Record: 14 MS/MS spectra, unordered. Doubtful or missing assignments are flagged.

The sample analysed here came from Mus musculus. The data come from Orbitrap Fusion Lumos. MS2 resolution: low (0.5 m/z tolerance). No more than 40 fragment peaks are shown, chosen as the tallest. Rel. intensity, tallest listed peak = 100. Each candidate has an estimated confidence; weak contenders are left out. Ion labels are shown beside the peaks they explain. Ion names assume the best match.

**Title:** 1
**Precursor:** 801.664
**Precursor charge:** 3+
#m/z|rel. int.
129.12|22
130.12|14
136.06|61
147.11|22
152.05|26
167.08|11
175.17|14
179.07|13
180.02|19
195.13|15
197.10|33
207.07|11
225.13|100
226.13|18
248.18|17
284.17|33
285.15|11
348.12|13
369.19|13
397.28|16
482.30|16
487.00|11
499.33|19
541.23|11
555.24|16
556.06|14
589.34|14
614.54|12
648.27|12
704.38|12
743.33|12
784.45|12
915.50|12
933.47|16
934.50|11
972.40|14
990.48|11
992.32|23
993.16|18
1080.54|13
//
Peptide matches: not identified

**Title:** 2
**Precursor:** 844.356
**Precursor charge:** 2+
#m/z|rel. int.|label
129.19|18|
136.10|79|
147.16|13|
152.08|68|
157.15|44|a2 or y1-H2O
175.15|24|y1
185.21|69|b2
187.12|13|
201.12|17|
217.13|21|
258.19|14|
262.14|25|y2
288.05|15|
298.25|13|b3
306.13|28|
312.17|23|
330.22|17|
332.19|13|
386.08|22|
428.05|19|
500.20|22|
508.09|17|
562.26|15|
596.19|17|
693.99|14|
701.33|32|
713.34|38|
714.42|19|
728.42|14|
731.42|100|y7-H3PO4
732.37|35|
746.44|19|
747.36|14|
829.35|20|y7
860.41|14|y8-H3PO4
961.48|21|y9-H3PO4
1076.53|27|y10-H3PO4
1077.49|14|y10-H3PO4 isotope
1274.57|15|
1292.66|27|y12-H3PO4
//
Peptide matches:
1. LALSEDTEPSSS(ph)ESR - 0.35
2. LALSEDTEPSS(ph)SESR - 0.30
3. LALSEDTEPS(ph)SSESR - 0.25
4. LALSEDTEPSSSES(ph)R - 0.05

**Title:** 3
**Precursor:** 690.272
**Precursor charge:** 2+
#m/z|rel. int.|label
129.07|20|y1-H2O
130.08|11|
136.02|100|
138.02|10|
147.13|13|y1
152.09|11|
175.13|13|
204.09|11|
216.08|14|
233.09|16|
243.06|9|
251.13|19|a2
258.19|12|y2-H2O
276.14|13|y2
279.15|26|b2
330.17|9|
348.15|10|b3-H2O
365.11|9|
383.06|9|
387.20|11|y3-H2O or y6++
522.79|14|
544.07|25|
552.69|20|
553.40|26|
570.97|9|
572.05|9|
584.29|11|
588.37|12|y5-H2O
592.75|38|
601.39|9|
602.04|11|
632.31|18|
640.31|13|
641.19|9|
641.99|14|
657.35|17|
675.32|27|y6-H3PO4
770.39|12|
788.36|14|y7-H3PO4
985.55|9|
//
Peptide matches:
1. YDSQLS(ph)SNEEK - 0.50
2. YDSQLSS(ph)NEEK - 0.45

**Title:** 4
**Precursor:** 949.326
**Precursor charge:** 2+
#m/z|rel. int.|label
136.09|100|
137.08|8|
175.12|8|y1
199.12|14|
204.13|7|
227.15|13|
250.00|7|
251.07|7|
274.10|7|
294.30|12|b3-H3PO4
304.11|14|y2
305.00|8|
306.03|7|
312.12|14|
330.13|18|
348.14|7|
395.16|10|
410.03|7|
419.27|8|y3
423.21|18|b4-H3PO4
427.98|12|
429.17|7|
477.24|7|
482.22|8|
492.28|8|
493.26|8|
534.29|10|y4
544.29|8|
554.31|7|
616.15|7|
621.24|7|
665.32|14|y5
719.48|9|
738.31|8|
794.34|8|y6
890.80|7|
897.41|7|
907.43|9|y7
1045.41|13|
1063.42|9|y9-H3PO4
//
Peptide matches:
1. (pyro)-QLS(ph)ESESS(ph)LEMDDER - 0.25
2. (pyro)-QLS(ph)ESES(ph)SLEMDDER - 0.20
3. (pyro)-QLSES(ph)ESS(ph)LEMDDER - 0.15
4. (pyro)-QLSES(ph)ES(ph)SLEMDDER - 0.15

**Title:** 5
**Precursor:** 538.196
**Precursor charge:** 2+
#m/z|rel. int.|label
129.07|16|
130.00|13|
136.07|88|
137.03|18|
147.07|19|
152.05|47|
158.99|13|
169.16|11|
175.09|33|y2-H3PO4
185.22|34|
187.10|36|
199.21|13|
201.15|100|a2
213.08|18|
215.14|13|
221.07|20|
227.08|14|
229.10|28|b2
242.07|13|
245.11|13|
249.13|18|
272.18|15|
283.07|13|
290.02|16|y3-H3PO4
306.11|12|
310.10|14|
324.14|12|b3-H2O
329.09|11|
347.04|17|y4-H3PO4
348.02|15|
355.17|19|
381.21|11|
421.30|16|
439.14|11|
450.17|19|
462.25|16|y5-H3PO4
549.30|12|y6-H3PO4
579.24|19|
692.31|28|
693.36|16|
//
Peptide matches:
1. DIISSDGDSS(ph) - 0.45
2. DIIS(ph)SDGDSS - 0.30
3. DIISSDGDS(ph)S - 0.15
4. DIISS(ph)DGDSS - 0.15

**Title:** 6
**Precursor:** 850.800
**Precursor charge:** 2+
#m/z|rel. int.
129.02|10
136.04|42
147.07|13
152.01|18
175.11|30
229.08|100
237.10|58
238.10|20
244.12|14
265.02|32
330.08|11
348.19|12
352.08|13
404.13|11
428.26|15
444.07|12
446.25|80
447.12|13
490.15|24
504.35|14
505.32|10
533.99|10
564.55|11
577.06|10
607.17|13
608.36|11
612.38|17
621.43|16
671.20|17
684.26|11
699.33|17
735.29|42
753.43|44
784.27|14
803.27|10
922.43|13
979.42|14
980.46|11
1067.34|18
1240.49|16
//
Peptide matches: none found

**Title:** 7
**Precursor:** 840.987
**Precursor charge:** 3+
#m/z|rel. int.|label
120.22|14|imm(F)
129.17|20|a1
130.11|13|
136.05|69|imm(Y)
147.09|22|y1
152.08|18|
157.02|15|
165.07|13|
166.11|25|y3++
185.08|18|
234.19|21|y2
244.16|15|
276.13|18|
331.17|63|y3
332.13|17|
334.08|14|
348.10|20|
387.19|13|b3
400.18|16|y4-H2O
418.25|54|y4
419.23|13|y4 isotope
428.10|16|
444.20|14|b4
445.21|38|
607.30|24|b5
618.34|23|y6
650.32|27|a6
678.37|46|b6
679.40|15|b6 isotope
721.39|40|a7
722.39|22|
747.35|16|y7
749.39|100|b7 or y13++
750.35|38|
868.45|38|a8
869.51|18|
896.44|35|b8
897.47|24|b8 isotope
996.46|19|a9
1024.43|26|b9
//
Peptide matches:
1. RTEGYAAFQEDS(ph)S(ph)GDEAESPSK - 0.98
Theoretical neutral mass: 2519.9367 Da
Bond coverage: 12 of 21

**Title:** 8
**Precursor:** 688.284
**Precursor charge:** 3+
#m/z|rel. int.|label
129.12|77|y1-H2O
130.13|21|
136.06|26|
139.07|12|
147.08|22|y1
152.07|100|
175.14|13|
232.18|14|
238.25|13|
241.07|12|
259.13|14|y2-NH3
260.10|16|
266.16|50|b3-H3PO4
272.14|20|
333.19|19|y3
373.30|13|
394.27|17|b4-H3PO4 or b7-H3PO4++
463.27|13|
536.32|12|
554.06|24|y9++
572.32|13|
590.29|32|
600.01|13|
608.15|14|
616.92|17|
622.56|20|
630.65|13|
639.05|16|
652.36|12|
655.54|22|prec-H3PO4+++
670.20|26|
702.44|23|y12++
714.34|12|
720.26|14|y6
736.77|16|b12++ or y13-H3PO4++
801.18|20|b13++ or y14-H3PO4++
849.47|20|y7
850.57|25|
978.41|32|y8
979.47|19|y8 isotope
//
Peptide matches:
1. S(ph)PVKS(ph)PEAKEEEEEGEK isolated at M+1 - 0.99
Theoretical neutral mass: 2060.8228 Da
Bond coverage: 7 of 16

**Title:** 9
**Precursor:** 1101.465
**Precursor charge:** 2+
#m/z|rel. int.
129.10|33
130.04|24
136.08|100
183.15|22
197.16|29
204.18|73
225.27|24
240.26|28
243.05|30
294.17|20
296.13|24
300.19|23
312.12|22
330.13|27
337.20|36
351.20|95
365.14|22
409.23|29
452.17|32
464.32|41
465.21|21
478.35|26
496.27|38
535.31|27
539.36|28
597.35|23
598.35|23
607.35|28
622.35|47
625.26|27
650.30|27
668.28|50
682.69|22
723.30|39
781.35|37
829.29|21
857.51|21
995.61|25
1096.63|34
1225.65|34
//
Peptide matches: not identified

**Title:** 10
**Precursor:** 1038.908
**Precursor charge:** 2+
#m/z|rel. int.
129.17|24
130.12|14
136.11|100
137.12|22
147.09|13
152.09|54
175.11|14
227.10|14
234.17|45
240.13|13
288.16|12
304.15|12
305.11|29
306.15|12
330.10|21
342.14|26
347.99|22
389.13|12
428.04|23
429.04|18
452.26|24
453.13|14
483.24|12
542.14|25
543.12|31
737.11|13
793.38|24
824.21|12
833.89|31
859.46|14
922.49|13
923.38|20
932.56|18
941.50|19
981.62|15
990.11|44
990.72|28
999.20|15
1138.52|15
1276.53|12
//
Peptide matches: no peptide assigned

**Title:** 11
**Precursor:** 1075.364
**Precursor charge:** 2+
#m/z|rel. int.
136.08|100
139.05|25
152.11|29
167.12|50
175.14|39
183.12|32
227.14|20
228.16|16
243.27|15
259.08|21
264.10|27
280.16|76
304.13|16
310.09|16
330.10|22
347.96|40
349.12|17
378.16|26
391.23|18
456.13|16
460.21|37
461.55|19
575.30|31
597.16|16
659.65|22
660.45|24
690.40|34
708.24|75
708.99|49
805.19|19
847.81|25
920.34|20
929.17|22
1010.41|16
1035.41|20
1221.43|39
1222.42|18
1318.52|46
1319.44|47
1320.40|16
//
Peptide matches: no confident match

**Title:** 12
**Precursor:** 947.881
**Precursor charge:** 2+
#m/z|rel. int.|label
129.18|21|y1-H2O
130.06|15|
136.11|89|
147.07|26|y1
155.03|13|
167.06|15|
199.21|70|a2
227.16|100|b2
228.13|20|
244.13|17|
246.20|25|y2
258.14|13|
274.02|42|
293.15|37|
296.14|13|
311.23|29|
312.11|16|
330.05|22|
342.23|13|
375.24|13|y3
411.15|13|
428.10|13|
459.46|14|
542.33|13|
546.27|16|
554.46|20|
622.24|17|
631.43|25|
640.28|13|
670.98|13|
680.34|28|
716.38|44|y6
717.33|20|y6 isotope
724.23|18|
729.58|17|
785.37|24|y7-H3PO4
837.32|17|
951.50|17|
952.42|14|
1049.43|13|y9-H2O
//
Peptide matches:
1. LLLPGS(ph)S(ph)PSS(ph)PEDEVK - 0.45
2. LLLPGSS(ph)PS(ph)S(ph)PEDEVK - 0.30
3. LLLPGS(ph)SPS(ph)S(ph)PEDEVK - 0.15

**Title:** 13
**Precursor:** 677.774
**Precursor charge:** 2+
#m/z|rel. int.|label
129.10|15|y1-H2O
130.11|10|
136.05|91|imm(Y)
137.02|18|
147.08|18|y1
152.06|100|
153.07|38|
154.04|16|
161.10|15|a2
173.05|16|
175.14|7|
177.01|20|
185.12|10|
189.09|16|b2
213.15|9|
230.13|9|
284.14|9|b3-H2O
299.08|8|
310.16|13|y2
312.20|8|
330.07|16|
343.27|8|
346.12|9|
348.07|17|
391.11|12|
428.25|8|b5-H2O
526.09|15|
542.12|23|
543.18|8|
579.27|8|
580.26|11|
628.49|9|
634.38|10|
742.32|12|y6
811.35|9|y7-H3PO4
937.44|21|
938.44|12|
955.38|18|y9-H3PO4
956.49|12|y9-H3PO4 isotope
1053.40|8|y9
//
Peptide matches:
1. TSIGSS(ph)SSEEYK - 0.50
2. TSIGS(ph)SSSEEYK - 0.35
3. TSIGSSS(ph)SEEYK - 0.05
4. TSIGSSSS(ph)EEYK - 0.05

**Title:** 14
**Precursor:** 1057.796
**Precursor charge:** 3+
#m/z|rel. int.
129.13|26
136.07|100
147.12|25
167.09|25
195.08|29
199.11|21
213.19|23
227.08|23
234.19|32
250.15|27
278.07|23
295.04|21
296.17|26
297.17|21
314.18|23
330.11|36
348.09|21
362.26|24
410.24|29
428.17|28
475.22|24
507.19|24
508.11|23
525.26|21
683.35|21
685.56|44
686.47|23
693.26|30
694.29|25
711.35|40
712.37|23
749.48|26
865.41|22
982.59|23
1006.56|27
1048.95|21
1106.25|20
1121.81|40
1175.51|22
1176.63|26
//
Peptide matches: unidentified